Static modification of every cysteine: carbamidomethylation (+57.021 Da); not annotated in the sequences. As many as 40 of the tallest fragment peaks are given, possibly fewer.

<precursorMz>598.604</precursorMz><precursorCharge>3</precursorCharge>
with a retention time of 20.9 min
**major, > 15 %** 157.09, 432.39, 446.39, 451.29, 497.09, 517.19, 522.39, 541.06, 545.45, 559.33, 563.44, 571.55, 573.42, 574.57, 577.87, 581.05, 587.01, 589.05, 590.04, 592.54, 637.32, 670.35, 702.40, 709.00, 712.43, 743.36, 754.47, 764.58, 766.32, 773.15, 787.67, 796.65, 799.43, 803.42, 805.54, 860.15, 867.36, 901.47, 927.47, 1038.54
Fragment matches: y4 522.39; y5 +D 637.32; y6 +E 766.32; y7 +T 867.36; y13^2 805.54; b6 670.35; b7 +E 799.43; b8 +Q 927.47; y1-18 or a2 157.09; prec-18^3 592.54
Candidate peptides: {"AIERAEEQTEDM[Oxidation]EAR": 0.80, "ALERAEEQTDEM[Oxidation]EAR": 0.15}
More than one sequence is compatible with the scan.

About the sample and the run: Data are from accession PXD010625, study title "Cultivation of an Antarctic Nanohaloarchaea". The study cultivates the Antarctic nanohaloarchaeon Candidatus Nanohaloarchaeum antarcticus and shows it depends on the haloarchaeal host Halorubrum lacusprofundi. Proteomics of an enrichment co-culture rich in the nanohaloarchaeon assessed its metabolic pathways and the very large SPEARE protein. Protein from one culture was separated by gel electrophoresis into molecular-weight slices, and each slice was analysed. Sample details: run type: fraction series; organism: Candidatus Nanohaloarchaeum antarcticus with Halorubrum lacusprofundi (enrichment co-culture); material: cells (whole cell protein extract); extract: SDS-PAGE gel slice, in-gel trypsin digest; fraction: gel slice below 52 kDa. Enzymatic digestion was performed using trypsin. Which instrument? Orbitrap Fusion Lumos. Fragments were measured at unit resolution, so match them within 0.5 m/z.